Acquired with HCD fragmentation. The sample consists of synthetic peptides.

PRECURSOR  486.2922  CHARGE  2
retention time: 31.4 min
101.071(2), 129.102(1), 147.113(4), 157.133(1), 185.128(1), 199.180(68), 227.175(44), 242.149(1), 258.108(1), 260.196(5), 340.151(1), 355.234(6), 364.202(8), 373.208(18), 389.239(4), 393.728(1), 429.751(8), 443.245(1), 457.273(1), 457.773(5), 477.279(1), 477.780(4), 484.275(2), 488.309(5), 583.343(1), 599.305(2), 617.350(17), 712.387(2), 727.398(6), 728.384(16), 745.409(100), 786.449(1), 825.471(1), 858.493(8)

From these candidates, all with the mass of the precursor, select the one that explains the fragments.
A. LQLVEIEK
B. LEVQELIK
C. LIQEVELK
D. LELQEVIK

The answer is C. Matched b and y ions by option: 9 for A, 7 for B, 15 for C and 8 for D.

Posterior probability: 0.99
Peak identities: 745.41 = y6 | 199.18 = a2 | 227.18 = b2 | 373.21 = y6²⁺ | 617.35 = y5 | 728.38 = y6-NH3 | 429.75 = y7²⁺ | 858.49 = y7 | 364.20 = y6-H2O²⁺ | 355.23 = b3 | 727.40 = y6-H2O | 488.31 = y4 | 260.20 = y2 | 477.78 = p-NH3²⁺ | 389.24 = y3 | 147.11 = y1 | 712.39 = b6 | 484.28 = b4 | 101.07 = imm Q | 583.34 = b5 | 258.11 = int QE | 242.15 = int IQ | 129.10 = y1-H2O | 825.47 = b7